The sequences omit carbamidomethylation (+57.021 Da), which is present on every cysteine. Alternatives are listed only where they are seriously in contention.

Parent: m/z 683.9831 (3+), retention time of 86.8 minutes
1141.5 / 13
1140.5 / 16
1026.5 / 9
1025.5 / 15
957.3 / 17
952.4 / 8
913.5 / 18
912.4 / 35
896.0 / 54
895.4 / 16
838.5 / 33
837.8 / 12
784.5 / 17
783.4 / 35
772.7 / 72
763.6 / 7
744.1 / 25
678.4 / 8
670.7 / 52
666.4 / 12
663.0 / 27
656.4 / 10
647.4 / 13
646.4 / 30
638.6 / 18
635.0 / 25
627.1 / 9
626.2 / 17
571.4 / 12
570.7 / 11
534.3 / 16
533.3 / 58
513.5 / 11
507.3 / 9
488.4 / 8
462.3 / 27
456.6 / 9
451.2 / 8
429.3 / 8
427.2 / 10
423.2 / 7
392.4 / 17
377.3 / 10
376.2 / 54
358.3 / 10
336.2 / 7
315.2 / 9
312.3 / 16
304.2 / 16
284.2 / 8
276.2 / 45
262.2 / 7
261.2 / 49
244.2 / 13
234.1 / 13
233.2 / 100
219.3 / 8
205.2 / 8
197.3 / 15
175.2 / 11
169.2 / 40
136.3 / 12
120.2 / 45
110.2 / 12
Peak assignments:
  175.2 y1 +R
  276.2 y2 +T
  462.3 y4 +GE
  533.3 y5 +A
  646.4 y6 +I
  783.4 y7 +H
  392.4 y7++
  912.4 y8 +E
  1140.5 y10 +DI
  570.7 y10++
  670.7 y12++ +AQ
  744.1 y13++ +F
  772.7 y14++ +G
  837.8 y15++ +M
  952.4 y17++ +LD
  261.2 b2 +M(ox)L
  376.2 b3 +D
  507.3 b4 +M
  763.6 y14-H2O++
  358.3 b3-H2O
  233.2 a2
  513.5 y9++ or b9++
  635.0 y11++ or y17+++
  1025.5 y9 or b9
  678.4 precursor-H2O+++
  110.2 imm. H
  120.2 imm. F
  377.3 b3 13C
  534.3 y5 13C
  647.4 y6 13C
  784.5 y7 13C
  913.5 y8 13C
  1141.5 y10 13C
Possible peptides: {"M(ox)LDMGFAQDIEHIAGETR": "high"}
Modifications: oxidation on M1 | Molecular formula: C86H136N24O30S2 | Theoretical neutral mass: 2048.9296 Da | Precursor error: -1.0 ppm | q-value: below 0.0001 | Observed mass: 2048.927 Da | Order not fixed by the main ion series: A7-Q8, D9-I10, G15-E16

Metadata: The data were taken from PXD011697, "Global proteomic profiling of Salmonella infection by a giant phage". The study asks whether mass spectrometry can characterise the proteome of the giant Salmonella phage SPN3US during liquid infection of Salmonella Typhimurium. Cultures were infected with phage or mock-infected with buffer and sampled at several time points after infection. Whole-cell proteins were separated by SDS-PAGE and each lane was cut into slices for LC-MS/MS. Sample conditions: organism: Salmonella enterica serovar Typhimurium; material: cells; medium: M9CA medium with glucose. Protease: trypsin. Run on Orbitrap Fusion Lumos. Fragments were measured at unit resolution, so match them within 0.5 m/z.